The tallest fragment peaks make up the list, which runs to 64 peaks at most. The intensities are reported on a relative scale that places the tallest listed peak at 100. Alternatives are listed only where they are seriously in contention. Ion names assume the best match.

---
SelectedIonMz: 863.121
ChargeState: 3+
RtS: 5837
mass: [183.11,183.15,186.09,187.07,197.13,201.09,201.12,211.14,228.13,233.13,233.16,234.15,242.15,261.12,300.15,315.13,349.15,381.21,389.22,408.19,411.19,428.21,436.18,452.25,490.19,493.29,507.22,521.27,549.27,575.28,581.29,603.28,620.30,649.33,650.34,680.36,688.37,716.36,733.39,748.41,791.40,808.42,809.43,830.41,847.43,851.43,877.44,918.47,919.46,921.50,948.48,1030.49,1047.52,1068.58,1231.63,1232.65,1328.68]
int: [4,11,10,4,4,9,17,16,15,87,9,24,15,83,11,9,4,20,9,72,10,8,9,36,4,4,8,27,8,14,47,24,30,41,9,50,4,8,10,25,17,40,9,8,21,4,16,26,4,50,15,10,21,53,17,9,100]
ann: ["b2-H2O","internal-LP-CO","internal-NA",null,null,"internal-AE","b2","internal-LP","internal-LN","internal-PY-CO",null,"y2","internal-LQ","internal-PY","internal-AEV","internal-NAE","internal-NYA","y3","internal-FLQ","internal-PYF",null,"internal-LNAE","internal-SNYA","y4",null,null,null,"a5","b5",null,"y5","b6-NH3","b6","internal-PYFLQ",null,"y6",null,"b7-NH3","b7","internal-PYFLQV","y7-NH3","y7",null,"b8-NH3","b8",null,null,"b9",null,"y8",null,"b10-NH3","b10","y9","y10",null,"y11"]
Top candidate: LSNYAALNAEVLPYFLQVEAFSK
ID confidence: 99%
Formula: C122H183N27O35
Bonds covered: 17 of 22
Precursor neutral mass: 2586.341 Da

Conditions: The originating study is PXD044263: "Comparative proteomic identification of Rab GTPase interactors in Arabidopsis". Taxon: Arabidopsis thaliana. Conditions of this sample: strain: Col-0; material: roots; treatment: naphthyl acetic acid; dose: 5 µM; time: 3 days after treatment (17 days growth); medium: 0.3x Murashige and Skoog, 1% sucrose, liquid; extract: anti-GFP co-immunoprecipitation of crosslinked microsomes. Protease for the digest: trypsin. The instrument was Q Exactive.